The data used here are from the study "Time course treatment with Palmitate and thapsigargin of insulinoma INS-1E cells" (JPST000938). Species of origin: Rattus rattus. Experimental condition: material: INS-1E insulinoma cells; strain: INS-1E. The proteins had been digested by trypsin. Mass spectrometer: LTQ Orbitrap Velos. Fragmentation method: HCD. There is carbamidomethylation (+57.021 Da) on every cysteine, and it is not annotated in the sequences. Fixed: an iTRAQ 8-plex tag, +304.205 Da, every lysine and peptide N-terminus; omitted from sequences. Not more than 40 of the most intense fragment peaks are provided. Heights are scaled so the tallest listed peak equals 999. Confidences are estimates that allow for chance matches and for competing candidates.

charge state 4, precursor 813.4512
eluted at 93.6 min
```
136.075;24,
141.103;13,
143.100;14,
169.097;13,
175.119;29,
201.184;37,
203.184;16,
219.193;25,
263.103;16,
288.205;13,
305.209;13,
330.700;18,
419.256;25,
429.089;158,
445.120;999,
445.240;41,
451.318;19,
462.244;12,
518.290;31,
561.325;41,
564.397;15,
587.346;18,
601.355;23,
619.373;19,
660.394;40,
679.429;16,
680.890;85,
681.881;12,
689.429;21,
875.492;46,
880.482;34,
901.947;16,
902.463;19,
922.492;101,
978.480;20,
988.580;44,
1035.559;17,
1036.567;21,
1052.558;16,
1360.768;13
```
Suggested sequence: ANAVFDILAVLQSEDPEEIKEGVR
ID confidence: 90%
Explained intensity: 20%
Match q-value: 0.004
From protein: Nucleolar complex protein 4 homolog (Noc4l, Q5I0I8)
Residues the ladder does not order: A1-A3, F5-D6, L8-D15, P16-V23
Peak identities:
- 175.119: y1
- 305.209: tag ion
- 561.325: b3
- 601.355: internal KEG-H2O
- 619.373: internal KEG
- 660.394: b4
- 680.890: y9^2
- 901.947: y13-NH3^2
- 902.463: y13-NH3^2 13C
- 922.492: b6
- 1035.559: b7
- 1036.567: b7 13C
- 1360.768: y9